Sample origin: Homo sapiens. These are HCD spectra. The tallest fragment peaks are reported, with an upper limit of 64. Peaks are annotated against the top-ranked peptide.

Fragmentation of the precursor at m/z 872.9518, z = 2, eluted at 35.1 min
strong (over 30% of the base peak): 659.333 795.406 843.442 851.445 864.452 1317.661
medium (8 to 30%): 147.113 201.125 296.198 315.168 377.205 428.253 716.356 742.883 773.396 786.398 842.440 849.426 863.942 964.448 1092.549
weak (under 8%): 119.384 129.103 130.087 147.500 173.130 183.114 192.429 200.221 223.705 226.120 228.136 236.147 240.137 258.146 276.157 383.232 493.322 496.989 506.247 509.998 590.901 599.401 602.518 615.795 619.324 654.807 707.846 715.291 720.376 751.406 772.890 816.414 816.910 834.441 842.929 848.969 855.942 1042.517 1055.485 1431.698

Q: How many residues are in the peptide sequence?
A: 15 residues long.

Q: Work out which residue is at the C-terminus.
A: That is lysine (K).

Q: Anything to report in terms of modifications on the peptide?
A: No.

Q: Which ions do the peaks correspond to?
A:
147.113 y1
276.157 y2
377.205 y3
506.247 y4
720.376 y6
849.426 y7
964.448 y8
1092.549 y9
1317.661 y11
659.333 y11^2
1431.698 y12
716.356 y12^2
772.890 y13^2
816.414 y14^2
201.125 b2
428.253 b4
129.103 y1-H2O
130.087 y1-NH3
258.146 y2-H2O
707.846 y12-NH3^2
183.114 b2-H2O
296.198 b3-H2O
173.130 a2
863.942 parent-H2O^2
226.120 internal PQ
228.136 internal IN
315.168 internal SIN
816.910 y14^2+i

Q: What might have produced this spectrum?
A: LSINPQKDETLETEK (prob. 99%)

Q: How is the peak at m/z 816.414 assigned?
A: m/z 816.414 is assigned as y14^2, that is, the last 14 residues (SINPQKDETLETEK), charge 2+.